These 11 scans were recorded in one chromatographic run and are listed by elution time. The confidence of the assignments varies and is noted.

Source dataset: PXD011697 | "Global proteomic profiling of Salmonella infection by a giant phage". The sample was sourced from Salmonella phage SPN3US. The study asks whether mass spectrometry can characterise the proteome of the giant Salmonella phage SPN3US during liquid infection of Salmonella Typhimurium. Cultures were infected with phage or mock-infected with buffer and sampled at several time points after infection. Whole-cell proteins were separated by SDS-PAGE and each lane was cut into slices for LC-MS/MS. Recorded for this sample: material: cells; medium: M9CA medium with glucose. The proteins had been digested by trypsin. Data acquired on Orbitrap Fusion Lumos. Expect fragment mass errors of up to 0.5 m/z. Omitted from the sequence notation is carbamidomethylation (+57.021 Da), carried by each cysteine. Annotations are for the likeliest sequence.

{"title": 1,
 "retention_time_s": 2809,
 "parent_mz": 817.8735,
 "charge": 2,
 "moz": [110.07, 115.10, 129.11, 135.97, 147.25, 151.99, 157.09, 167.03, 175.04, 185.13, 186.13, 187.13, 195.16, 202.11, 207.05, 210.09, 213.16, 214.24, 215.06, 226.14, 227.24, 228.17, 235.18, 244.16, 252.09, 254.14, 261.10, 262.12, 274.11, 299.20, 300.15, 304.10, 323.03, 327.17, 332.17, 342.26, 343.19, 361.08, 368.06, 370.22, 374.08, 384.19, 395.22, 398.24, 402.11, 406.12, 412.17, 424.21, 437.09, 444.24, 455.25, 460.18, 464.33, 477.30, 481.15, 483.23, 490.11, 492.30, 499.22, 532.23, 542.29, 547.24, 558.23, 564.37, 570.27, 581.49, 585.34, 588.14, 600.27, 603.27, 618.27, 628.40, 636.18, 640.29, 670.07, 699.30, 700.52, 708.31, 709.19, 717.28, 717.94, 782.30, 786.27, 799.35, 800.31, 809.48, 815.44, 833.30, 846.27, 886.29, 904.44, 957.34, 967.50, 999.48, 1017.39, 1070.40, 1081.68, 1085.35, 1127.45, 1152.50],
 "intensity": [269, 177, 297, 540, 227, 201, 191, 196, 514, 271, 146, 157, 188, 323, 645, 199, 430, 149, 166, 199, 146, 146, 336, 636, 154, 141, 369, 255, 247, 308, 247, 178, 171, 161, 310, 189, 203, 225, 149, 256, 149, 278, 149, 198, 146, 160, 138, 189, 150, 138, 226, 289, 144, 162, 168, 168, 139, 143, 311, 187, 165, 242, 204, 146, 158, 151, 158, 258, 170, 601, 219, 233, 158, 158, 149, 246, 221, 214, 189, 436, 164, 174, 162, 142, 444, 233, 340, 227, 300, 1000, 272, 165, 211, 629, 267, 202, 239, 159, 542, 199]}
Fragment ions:
m/z 175.04: y(1)
m/z 262.12: y(2)
m/z 532.23: y(5)
m/z 603.27: y(6)
m/z 815.44: y(8)
m/z 886.29: y(9)
m/z 999.48: y(10)
m/z 1070.40: y(11)
m/z 1127.45: y(12)
m/z 564.37: y(12) 2+
m/z 782.30: y(16) 2+
m/z 235.18: b(2)
m/z 636.18: b(7)
m/z 157.09: y(1)-H2O
m/z 343.19: y(3)-H2O
m/z 304.10: b(3)-H2O
m/z 490.11: b(5)-H2O
m/z 547.24: b(6)-H2O
m/z 618.27: b(7)-H2O
m/z 207.05: a(2)
m/z 361.08: b(4)-H2O or y(3)
m/z 135.97: imm. Y
What it could be:
  AYSGEGAIADD[-18.0106]AGNVSR [45%]
  AYSGEGAIAD[-18.0106]DAGNVSR [35%]
  AYSGEGAIADDAGNVS[-18.0106]R [5%]

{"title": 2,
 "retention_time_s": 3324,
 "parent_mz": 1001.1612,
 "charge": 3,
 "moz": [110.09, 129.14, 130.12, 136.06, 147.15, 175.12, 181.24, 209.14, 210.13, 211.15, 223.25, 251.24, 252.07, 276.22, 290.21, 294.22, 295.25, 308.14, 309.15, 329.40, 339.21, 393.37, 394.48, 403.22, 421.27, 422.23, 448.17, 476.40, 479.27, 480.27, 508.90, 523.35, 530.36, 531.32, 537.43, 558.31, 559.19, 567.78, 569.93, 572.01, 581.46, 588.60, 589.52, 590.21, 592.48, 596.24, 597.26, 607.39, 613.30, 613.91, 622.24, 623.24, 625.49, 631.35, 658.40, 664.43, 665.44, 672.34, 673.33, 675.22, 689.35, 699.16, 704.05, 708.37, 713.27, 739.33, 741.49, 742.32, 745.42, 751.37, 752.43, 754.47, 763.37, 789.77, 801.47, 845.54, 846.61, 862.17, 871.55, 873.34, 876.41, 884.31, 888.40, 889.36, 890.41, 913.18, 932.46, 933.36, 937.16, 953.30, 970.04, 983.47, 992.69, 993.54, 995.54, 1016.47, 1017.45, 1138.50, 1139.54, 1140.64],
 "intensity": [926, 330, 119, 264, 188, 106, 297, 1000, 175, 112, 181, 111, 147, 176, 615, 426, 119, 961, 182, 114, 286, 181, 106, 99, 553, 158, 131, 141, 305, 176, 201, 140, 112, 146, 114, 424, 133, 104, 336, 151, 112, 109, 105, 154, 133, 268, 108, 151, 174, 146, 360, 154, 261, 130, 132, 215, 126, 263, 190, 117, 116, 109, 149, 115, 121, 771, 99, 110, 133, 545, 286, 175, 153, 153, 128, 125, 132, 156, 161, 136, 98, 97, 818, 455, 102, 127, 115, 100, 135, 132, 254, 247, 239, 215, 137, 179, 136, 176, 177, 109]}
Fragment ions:
m/z 147.15: y(1)
m/z 294.22: y(2)
m/z 422.23: y(3)
m/z 479.27: y(4)
m/z 607.39: y(5)
m/z 664.43: y(6)
m/z 751.37: y(7)
m/z 888.40: y(8)
m/z 1138.50: y(10)
m/z 569.93: y(10) 2+
m/z 739.33: y(13) 2+
m/z 209.14: b(2)
m/z 308.14: b(3)
m/z 421.27: b(4)
m/z 558.31: b(5)
m/z 672.34: b(6)
m/z 1016.47: b(9)
m/z 508.90: b(9) 2+
m/z 537.43: b(10) 2+
m/z 631.35: b(12) 2+
m/z 763.37: b(14) 2+
m/z 932.46: b(17) 2+
m/z 622.24: b(17) 3+
m/z 129.14: y(1)-H2O
m/z 983.47: y(9)-H2O
m/z 290.21: b(3)-H2O
m/z 403.22: b(4)-H2O
m/z 530.36: a(5)
m/z 110.09: imm. H
m/z 136.06: imm. Y
m/z 559.19: b(5) isotope
m/z 752.43: y(7) isotope
m/z 889.36: y(8) isotope
m/z 1017.45: b(9) isotope
What it could be:
  HAVIHNQTN[+0.9840]GSTYTPLQHIHSGQGQFK [45%]
  HAVIHN[+0.9840]QTNGSTYTPLQHIHSGQGQFK [35%]
  HAVIHNQ[+0.9840]TNGSTYTPLQHIHSGQGQFK [15%]

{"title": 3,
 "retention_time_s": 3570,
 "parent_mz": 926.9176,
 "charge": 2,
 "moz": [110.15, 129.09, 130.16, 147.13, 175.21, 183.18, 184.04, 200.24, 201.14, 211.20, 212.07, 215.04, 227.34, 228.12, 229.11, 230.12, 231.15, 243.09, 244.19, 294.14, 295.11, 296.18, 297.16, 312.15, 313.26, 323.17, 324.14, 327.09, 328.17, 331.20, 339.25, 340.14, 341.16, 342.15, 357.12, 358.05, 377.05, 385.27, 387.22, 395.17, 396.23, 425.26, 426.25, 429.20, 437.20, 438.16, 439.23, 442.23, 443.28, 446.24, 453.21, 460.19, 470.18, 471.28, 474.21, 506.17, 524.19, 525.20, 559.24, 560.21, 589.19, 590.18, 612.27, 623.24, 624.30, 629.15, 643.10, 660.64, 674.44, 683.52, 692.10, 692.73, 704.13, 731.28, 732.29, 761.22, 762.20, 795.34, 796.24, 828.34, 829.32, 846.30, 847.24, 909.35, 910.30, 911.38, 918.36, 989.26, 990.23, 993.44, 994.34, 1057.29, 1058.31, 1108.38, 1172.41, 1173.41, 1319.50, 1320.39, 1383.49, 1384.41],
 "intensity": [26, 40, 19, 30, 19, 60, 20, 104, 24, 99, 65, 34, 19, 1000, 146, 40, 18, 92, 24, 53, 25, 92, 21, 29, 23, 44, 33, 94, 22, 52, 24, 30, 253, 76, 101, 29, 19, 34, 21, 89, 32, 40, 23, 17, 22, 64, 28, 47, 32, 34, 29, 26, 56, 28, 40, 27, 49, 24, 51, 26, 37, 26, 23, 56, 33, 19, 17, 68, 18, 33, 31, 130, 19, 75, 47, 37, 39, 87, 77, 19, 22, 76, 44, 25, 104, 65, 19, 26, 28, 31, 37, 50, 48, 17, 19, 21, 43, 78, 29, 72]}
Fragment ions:
m/z 147.13: y(1)
m/z 294.14: y(2)
m/z 395.17: y(3)
m/z 524.19: y(4)
m/z 623.24: y(5)
m/z 795.34: y(7)
m/z 910.30: y(8)
m/z 1383.49: y(12)
m/z 692.73: y(12) 2+
m/z 228.12: b(2)
m/z 341.16: b(3)
m/z 470.18: b(4)
m/z 129.09: y(1)-H2O
m/z 506.17: y(4)-H2O
m/z 211.20: b(2)-NH3
m/z 323.17: b(3)-H2O
m/z 453.21: b(4)-NH3
m/z 200.24: a(2)
m/z 442.23: a(4)
m/z 396.23: y(3) isotope
m/z 911.38: y(8) isotope
What it could be:
  LNIEPNDFN[+0.9840]GDVETM[+15.9949]K [98%]
Error: +0.5 ppm | Bond coverage: 10 of 15 | Organism: Salmonella phage

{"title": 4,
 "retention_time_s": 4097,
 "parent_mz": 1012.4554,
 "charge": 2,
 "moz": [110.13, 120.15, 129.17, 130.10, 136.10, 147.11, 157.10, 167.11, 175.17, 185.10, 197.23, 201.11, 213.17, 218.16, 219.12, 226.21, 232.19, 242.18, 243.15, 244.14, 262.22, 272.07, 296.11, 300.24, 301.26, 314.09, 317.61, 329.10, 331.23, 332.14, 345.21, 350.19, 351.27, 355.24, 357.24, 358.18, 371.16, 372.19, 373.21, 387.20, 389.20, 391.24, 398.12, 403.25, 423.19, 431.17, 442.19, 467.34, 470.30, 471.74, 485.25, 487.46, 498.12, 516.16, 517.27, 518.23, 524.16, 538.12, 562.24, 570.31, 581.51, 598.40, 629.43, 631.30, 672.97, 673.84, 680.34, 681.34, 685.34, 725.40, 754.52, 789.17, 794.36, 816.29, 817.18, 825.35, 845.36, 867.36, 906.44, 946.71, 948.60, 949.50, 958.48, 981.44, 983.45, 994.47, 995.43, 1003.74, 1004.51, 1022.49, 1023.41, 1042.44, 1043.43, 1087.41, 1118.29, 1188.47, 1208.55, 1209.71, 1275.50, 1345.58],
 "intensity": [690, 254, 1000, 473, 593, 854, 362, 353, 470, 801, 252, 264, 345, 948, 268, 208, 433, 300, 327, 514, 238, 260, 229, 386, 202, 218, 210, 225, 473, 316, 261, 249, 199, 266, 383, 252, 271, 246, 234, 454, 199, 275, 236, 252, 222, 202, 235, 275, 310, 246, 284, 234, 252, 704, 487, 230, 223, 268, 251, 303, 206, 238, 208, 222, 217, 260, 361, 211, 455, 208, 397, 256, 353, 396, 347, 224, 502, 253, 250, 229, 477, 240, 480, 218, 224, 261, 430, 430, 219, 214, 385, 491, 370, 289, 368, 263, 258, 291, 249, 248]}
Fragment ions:
m/z 147.11: y(1)
m/z 218.16: y(2)
m/z 331.23: y(3)
m/z 680.34: y(6)
m/z 794.36: y(7)
m/z 1022.49: y(9)
m/z 1208.55: y(10)
m/z 1345.58: y(11)
m/z 185.10: b(2)
m/z 272.07: b(3)
m/z 387.20: b(4)
m/z 516.16: b(5)
m/z 816.29: b(7)
m/z 129.17: y(1)-H2O
m/z 201.11: y(2)-NH3
m/z 167.11: b(2)-H2O
m/z 498.12: b(5)-H2O
m/z 157.10: a(2)
m/z 244.14: a(3)
m/z 1003.74: p-H2O 2+
m/z 110.13: imm. H
m/z 136.10: imm. Y
m/z 681.34: y(6) isotope
What it could be:
  [+42.0106]-AASDEYHWDLNYGEIAK [85%]
  none of these [15%]
Error: +0.2 ppm | Bond coverage: 12 of 16

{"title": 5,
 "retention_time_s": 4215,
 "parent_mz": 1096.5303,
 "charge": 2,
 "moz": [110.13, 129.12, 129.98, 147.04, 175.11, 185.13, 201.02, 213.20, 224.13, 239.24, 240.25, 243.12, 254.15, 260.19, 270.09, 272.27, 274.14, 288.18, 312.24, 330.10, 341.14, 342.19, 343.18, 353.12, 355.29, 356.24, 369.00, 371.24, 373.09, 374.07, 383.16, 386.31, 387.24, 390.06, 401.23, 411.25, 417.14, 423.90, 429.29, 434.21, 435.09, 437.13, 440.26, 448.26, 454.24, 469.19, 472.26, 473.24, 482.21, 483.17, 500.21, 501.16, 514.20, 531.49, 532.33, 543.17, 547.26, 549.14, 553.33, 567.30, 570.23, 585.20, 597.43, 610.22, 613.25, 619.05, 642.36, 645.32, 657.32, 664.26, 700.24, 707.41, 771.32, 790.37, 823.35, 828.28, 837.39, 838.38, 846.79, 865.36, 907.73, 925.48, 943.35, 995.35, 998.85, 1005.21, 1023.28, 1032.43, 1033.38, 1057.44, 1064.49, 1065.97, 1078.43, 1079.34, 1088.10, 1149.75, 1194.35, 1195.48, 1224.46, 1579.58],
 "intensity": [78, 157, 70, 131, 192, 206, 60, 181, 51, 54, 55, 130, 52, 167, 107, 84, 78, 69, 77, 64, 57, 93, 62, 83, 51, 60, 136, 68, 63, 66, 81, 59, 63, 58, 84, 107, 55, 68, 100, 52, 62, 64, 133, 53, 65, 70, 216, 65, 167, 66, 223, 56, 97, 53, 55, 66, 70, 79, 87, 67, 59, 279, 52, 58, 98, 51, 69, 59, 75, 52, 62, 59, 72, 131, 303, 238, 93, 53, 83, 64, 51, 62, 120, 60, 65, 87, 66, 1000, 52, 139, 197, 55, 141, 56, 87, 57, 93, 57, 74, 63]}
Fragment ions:
m/z 147.04: y(1)
m/z 260.19: y(2)
m/z 585.20: y(5)
m/z 700.24: y(6)
m/z 771.32: y(7)
m/z 828.28: y(8)
m/z 943.35: y(9)
m/z 1057.44: y(10)
m/z 1194.35: y(11)
m/z 790.37: y(15) 2+
m/z 846.79: y(16) 2+
m/z 213.20: b(2)
m/z 342.19: b(3)
m/z 429.29: b(4)
m/z 500.21: b(5)
m/z 613.25: b(6)
m/z 129.12: y(1)-H2O
m/z 243.12: y(2)-NH3
m/z 454.24: y(4)-H2O
m/z 567.30: y(5)-H2O
m/z 411.25: b(4)-H2O
m/z 482.21: b(5)-H2O
m/z 185.13: a(2)
m/z 401.23: a(4)
m/z 472.26: y(4) or a(5)
m/z 110.13: imm. H
m/z 483.17: b(5)-H2O isotope
m/z 501.16: b(5) isotope
m/z 1195.48: y(11) isotope
What it could be:
  VLESAIANAEHNDGADID[-18.0106]DLK [45%]
  VLESAIANAEHNDGADIDD[-18.0106]LK [45%]

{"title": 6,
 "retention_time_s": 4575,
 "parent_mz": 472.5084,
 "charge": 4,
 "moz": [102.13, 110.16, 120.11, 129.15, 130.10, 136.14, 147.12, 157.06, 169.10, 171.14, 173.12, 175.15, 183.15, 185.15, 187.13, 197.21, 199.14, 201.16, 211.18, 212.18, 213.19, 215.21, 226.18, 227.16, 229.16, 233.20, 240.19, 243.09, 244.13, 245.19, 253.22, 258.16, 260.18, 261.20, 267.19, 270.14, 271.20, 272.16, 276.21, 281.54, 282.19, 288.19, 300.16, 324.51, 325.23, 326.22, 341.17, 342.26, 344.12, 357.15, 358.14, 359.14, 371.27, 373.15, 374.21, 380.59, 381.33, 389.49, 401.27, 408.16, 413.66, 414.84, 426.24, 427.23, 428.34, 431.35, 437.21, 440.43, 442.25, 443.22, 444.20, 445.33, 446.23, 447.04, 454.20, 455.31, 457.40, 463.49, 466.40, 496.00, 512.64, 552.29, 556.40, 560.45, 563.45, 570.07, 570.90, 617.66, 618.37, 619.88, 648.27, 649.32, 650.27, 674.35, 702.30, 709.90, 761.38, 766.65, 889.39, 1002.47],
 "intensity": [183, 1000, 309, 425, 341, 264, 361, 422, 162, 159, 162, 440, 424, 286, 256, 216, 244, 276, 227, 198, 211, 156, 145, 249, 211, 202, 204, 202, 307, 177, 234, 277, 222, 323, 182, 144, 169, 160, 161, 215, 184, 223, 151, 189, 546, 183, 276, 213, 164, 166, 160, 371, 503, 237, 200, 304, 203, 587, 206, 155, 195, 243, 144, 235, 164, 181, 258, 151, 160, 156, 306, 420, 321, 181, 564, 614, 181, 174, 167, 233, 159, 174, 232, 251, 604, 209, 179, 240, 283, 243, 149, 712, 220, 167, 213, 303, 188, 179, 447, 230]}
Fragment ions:
m/z 147.12: y(1)
m/z 276.21: y(2)
m/z 552.29: y(4)
m/z 649.32: y(5)
m/z 197.21: b(2)
m/z 325.23: b(3)
m/z 267.19: b(5) 2+
m/z 648.27: b(6)
m/z 761.38: b(7)
m/z 381.33: b(7) 2+
m/z 889.39: b(8)
m/z 445.33: b(8) 2+
m/z 1002.47: b(9)
m/z 380.59: b(10) 3+
m/z 619.88: b(11) 2+
m/z 129.15: y(1)-H2O
m/z 169.10: a(2)
m/z 110.16: imm. H
m/z 136.14: imm. Y
m/z 650.27: y(5) isotope
What it could be:
  [+26.0157]-IGQAHDIQIHVPYLEK [60%]
  none of these [40%]

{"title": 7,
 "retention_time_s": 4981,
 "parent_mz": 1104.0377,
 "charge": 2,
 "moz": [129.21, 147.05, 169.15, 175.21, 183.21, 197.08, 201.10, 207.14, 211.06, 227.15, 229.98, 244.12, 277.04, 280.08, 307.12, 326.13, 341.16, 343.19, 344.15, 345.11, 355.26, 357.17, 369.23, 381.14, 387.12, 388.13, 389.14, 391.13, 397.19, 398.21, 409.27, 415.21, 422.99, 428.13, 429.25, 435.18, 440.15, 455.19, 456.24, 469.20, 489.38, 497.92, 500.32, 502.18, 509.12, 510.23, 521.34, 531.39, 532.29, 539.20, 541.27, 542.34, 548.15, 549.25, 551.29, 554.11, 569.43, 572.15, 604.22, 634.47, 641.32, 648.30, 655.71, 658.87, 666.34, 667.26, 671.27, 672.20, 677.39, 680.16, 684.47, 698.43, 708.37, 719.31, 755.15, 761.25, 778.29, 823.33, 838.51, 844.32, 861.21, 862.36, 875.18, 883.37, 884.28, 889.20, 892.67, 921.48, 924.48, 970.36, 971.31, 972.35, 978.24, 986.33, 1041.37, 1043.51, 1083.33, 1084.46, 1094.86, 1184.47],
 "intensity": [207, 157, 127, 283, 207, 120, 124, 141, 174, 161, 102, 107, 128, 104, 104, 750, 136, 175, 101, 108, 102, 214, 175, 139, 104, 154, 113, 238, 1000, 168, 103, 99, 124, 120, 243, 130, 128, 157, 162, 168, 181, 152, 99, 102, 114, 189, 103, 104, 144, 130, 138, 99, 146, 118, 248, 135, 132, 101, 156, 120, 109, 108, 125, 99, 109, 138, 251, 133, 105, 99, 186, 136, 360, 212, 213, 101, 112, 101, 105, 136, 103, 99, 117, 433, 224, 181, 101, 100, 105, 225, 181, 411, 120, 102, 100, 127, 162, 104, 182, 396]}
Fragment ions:
m/z 147.05: y(1)
m/z 391.13: y(3)
m/z 554.11: y(4)
m/z 708.37: y(6)
m/z 823.33: y(7)
m/z 986.33: y(8)
m/z 1184.47: y(10)
m/z 211.06: b(2)
m/z 326.13: b(3)
m/z 397.19: b(4)
m/z 510.23: b(5)
m/z 924.48: b(9)
m/z 398.21: b(4) isotope
What it could be:
  [+26.0157]-ALDALGDQNVPTYDGPYPFK [90%]
Error: +1.2 ppm | Bond coverage: 12 of 19 | Organism: Salmonella phage

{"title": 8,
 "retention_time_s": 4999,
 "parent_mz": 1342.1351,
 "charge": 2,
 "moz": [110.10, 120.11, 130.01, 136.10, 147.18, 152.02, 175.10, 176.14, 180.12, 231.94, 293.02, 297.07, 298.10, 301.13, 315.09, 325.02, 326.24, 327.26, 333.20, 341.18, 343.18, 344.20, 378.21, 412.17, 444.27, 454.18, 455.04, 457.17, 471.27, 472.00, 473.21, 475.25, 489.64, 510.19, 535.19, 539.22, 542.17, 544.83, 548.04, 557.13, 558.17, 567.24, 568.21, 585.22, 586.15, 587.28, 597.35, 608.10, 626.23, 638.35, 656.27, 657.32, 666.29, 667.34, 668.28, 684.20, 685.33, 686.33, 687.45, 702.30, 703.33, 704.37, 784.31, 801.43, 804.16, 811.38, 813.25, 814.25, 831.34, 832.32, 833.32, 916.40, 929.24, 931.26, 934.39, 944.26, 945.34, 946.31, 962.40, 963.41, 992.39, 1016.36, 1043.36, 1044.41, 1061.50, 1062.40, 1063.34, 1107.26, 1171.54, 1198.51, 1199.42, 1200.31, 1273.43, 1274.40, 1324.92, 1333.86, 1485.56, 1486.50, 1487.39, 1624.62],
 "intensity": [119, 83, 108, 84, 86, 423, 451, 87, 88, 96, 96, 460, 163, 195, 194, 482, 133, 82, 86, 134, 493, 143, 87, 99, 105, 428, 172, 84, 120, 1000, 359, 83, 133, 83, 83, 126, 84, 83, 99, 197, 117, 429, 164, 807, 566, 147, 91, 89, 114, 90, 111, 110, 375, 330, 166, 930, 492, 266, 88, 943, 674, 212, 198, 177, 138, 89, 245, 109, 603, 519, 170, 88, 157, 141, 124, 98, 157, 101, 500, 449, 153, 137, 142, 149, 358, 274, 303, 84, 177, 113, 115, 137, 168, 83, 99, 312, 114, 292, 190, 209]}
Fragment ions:
m/z 175.10: y(1)
m/z 702.30: y(6)
m/z 801.43: y(7)
m/z 1273.43: y(11)
m/z 1485.56: y(13)
m/z 180.12: b(1)
m/z 343.18: b(2)
m/z 472.00: b(3)
m/z 585.22: b(4)
m/z 684.20: b(5)
m/z 831.34: b(6)
m/z 962.40: b(7)
m/z 1061.50: b(8)
m/z 1198.51: b(9)
m/z 784.31: y(7)-NH3
m/z 325.02: b(2)-H2O
m/z 454.18: b(3)-H2O
m/z 567.24: b(4)-H2O
m/z 666.29: b(5)-H2O
m/z 152.02: a(1)
m/z 315.09: a(2)
m/z 656.27: a(5)
m/z 934.39: a(7)
m/z 110.10: imm. H
m/z 120.11: imm. F
m/z 136.10: imm. Y
m/z 455.04: b(3)-H2O isotope
m/z 568.21: b(4)-H2O isotope
m/z 685.33: b(5) isotope
m/z 1062.40: b(8) isotope
m/z 1274.40: y(11) isotope
What it could be:
  [+42.0106]-HYEIVFMVHPDQSEQVPGMIER [90%]
Error: -0.5 ppm | Bond coverage: 13 of 21

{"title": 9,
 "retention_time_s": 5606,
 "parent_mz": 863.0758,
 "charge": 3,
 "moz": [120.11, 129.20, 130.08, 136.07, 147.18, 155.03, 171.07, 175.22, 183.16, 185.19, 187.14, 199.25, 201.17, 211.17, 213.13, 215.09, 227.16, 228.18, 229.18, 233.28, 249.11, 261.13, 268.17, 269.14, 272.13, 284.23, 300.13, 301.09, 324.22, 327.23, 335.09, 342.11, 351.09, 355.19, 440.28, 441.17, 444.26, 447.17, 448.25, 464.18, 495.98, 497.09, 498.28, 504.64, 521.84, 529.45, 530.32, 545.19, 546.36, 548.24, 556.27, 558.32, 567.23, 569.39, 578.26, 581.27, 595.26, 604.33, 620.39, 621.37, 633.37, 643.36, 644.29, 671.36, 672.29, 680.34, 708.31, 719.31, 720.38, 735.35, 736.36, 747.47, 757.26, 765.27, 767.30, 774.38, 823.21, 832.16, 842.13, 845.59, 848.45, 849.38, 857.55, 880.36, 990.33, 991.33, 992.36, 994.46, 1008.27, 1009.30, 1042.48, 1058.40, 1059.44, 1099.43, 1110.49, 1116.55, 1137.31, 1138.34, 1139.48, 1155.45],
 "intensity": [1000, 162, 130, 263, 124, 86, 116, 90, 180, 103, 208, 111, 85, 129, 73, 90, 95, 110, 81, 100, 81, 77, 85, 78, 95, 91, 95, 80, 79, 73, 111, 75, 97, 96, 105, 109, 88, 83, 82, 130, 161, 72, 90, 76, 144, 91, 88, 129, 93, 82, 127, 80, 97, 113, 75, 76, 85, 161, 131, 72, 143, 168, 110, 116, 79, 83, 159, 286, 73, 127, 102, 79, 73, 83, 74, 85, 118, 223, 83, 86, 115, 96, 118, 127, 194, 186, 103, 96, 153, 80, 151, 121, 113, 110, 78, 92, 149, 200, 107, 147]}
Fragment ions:
m/z 147.18: y(1)
m/z 351.09: y(3)
m/z 464.18: y(4)
m/z 620.39: y(6)
m/z 735.35: y(7)
m/z 848.45: y(8)
m/z 558.32: y(11) 2+
m/z 272.13: b(2)
m/z 545.19: b(5)
m/z 708.31: b(6)
m/z 990.33: b(9)
m/z 569.39: b(10) 2+
m/z 765.27: b(14) 2+
m/z 447.17: y(4)-NH3
m/z 120.11: imm. F
m/z 136.07: imm. Y
What it could be:
  DRGDTYN[-17.0265]GQFFTSGPLIDGVLGM[+15.9949]K [40%]
  DRGDTYNGQ[-17.0265]FFTSGPLIDGVLGM[+15.9949]K [30%]
  none of these [30%]

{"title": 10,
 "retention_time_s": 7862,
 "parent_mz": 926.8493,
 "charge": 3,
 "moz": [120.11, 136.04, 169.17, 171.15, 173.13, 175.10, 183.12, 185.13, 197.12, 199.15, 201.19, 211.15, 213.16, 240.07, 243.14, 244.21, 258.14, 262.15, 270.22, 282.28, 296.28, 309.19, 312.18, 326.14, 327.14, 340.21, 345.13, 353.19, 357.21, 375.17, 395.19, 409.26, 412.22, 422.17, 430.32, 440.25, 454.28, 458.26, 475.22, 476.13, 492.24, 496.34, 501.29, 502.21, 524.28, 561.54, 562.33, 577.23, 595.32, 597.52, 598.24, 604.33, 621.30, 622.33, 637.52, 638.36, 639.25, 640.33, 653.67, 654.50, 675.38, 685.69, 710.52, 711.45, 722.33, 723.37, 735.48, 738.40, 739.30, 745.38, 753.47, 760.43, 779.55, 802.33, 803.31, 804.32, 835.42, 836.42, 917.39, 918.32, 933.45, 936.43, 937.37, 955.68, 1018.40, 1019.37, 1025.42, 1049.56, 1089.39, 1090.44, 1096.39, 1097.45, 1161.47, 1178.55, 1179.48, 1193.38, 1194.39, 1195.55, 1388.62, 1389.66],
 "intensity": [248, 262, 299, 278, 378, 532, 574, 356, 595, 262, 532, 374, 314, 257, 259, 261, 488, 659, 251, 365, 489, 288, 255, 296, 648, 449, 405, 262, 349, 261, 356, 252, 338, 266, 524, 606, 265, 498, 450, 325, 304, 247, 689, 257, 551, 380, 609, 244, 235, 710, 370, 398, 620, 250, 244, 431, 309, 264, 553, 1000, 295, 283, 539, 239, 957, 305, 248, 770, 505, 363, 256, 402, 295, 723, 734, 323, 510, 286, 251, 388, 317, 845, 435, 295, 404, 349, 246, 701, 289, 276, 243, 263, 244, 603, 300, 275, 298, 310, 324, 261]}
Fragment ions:
m/z 175.10: y(1)
m/z 492.24: y(3)
m/z 621.30: y(4)
m/z 722.33: y(5)
m/z 835.42: y(6)
m/z 936.43: y(7)
m/z 1049.56: y(8)
m/z 1178.55: y(9)
m/z 1388.62: y(11)
m/z 201.19: b(2)
m/z 258.14: b(3)
m/z 345.13: b(4)
m/z 458.26: b(5)
m/z 654.50: b(7)
m/z 753.47: b(8)
m/z 183.12: b(2)-H2O
m/z 240.07: b(3)-H2O
m/z 327.14: b(4)-H2O
m/z 440.25: b(5)-H2O
m/z 173.13: a(2)
m/z 735.48: b(8)-H2O or b(15)-H2O 2+
m/z 622.33: y(4) isotope
m/z 723.37: y(5) isotope
m/z 836.42: y(6) isotope
m/z 937.37: y(7) isotope
m/z 1179.48: y(9) isotope
m/z 1389.66: y(11) isotope
What it could be:
  SLGSLPVVPLALENPIELTLTEW[+31.9898]VR [85%]
  none of these [15%]
Error: +1.6 ppm | Bond coverage: 15 of 24

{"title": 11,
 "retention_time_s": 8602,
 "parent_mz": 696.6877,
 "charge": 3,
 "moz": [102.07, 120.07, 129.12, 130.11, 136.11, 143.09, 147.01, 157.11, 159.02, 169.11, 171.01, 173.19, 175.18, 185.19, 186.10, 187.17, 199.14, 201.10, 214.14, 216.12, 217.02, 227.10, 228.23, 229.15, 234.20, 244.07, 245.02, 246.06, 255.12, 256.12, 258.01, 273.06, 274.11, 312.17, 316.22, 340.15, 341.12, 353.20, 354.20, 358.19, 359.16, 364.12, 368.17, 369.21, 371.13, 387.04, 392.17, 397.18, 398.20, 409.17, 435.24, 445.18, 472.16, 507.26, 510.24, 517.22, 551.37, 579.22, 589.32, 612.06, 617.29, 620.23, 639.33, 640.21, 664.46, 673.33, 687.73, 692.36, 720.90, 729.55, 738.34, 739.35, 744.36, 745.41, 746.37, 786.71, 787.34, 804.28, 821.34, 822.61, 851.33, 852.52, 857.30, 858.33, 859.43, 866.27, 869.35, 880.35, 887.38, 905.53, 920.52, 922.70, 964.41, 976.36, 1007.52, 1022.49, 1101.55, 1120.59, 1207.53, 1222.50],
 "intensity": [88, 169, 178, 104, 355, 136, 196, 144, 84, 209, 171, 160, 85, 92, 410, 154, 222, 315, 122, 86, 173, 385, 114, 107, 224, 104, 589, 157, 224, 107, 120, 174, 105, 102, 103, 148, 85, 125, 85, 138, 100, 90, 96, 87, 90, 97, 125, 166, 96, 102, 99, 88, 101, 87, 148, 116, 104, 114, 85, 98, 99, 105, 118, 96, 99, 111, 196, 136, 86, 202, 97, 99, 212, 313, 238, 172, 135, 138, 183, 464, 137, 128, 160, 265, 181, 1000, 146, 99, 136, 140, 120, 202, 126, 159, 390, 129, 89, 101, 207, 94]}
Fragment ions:
m/z 147.01: y(1)
m/z 234.20: y(2)
m/z 397.18: y(3)
m/z 510.24: y(4)
m/z 639.33: y(5)
m/z 738.34: y(6)
m/z 851.33: y(7)
m/z 964.41: y(8)
m/z 1101.55: y(9)
m/z 551.37: y(9) 2+
m/z 729.55: y(12) 2+
m/z 822.61: y(14) 2+
m/z 866.27: y(15) 2+
m/z 922.70: y(16) 2+
m/z 245.02: b(2)
m/z 358.19: b(3)
m/z 445.18: b(4)
m/z 744.36: b(7)
m/z 858.33: b(8)
m/z 216.12: y(2)-H2O
m/z 227.10: b(2)-H2O
m/z 340.15: b(3)-H2O
m/z 102.07: a(1)
m/z 217.02: a(2) or y(2)-NH3
m/z 136.11: imm. Y
m/z 859.43: b(8) isotope
What it could be:
  [+42.0106]-SDLSADINEHLIVELYSK [80%]
  none of these [20%]